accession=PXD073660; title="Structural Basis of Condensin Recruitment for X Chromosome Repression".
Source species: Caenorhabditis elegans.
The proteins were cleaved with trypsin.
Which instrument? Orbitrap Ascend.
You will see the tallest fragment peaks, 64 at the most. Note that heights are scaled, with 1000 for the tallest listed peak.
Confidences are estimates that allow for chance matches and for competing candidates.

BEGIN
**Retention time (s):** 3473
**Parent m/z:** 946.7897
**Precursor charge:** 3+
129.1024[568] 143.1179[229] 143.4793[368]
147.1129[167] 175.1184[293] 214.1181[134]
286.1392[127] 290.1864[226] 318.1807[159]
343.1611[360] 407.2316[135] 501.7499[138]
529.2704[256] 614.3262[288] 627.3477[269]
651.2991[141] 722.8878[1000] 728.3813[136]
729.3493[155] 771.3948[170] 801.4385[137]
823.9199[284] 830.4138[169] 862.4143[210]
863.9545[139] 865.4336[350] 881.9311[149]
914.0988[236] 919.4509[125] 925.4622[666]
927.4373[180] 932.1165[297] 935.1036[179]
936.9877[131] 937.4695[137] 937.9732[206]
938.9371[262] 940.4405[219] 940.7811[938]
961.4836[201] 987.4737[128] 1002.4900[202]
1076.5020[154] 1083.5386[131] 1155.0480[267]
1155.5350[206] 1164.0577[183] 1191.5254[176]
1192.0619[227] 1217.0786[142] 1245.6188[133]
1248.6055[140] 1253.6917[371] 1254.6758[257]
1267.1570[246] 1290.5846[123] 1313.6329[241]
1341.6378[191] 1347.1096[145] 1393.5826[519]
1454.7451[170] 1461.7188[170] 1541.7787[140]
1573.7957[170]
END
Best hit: [+57.0215]-VGELNC[+57.0215]FEYKSPLEIHTIEDM[+15.9949]IK, probability 65%; or VGELNC[+57.0215]FEYK[+57.0215]SPLEIHTIEDM[+15.9949]IK, probability 5%
Positional isomers that this scan does not fully resolve.
What each peak is, assuming the first:
129.1024 → a(1)
147.1129 → y(1)
214.1181 → b(2)
343.1611 → b(3)
407.2316 → y(3)
501.7499 → y(8) 2+
651.2991 → y(5)
771.3948 → y(13) 2+
801.4385 → y(7)-CH4SO
865.4336 → y(7)
925.4622 → prec-CH4SO 3+
940.7811 → prec-H2O 3+
987.4737 → b(16) 2+
1002.4900 → y(8)
1192.0619 → y(19) 2+
1248.6055 → y(20) 2+
1341.6378 → y(22) 2+
1454.7451 → y(12)
1541.7787 → y(13)